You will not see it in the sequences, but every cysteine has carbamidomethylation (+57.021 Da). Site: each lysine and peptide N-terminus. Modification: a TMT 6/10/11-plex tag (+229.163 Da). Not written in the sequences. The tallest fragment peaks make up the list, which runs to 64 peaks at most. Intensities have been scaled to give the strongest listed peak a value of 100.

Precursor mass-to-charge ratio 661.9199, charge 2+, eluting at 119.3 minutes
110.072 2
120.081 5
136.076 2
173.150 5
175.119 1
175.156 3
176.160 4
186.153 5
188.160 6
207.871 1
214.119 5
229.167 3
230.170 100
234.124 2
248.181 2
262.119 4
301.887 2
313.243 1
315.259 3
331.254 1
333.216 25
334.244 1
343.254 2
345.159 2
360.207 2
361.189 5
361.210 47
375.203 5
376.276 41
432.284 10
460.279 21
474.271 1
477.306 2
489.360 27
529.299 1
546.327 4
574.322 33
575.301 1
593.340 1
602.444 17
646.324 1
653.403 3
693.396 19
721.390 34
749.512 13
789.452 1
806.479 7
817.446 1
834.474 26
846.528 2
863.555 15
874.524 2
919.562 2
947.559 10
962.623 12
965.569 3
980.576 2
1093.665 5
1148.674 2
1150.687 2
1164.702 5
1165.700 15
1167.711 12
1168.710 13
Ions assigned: 376.276 = y1 +K; 489.360 = y2 +L; 602.444 = y3 +L; 749.512 = y4 +F; 863.555 = y5 +N; 432.284 = y5^2; 962.623 = y6 +V; 361.210 = b1 +M; 460.279 = b2 +V; 574.322 = b3 +N; 721.390 = b4 +F; 834.474 = b5 +L; 947.559 = b6 +L; 846.528 = y5-17; 817.446 = b5-17; 333.216 = a1; 546.327 = a3; 693.396 = a4; 806.479 = a5; 919.562 = a6; 653.403 = precursor-17^2; 214.119 = internal VN; 234.124 = internal NF-28; 262.119 = internal NF; 361.189 = internal VNF; 375.203 = internal NFL; 474.271 = internal VNFL; 120.081 = F immonium; 230.170 = tag ion
Possible peptides:
1. MVNFLLK, probability 99%
PTMs: only the fixed ones
Formula: C57[13C]8H109N11[15N]2O13S
Share of listed intensity explained: 81%
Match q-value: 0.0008
Order taken from the database: none

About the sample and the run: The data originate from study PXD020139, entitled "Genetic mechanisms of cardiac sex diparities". The specimen is from Mus musculus. Conditions of this sample: material: heart; mixed conditions: sexes and strains or genotypes in one TMT set; fraction: 3. Digestion of the proteins employed trypsin. The instrument was Q Exactive HF, and the fragmentation method was HCD.